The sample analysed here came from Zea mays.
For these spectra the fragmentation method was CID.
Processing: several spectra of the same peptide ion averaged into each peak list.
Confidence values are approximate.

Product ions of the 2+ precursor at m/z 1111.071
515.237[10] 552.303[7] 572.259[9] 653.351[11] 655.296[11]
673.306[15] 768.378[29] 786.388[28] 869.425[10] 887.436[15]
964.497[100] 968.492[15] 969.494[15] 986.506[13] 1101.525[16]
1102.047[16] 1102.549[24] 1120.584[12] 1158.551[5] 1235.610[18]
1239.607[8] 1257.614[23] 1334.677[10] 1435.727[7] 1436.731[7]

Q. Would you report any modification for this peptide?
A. No modifications to list.

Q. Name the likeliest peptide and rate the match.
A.
  AGGVETGTLTVDGVPVDTYLTR	99%

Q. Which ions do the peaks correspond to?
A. {"515.24": "b(6)", "552.30": "y(4)", "572.26": "b(7)", "653.35": "y(5)", "655.30": "b(8)-H2O", "673.31": "b(8)", "768.38": "y(6)", "786.39": "b(9)", "869.43": "b(10)-H2O", "887.44": "b(10)", "964.50": "y(8)", "968.49": "b(11)-H2O", "969.49": "b(11)-H2O isotope", "986.51": "b(11)", "1101.53": "b(12)", "1102.05": "precursor-H2O(2+)", "1102.55": "precursor-NH3(2+)", "1120.58": "y(10)", "1158.55": "b(13)", "1235.61": "y(11)", "1239.61": "b(14)-H2O", "1257.61": "b(14)", "1334.68": "y(12)", "1435.73": "y(13)", "1436.73": "y(13) isotope"}

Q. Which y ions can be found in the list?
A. y4, y5, y6, y8, y10, y11, y12 and y13.

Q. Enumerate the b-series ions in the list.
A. b6, b7, b8, b9, b10, b11, b12, b13 and b14.

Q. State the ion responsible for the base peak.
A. m/z 964.497 is y(8): the last 8 residues (PVDTYLTR), charge 1+.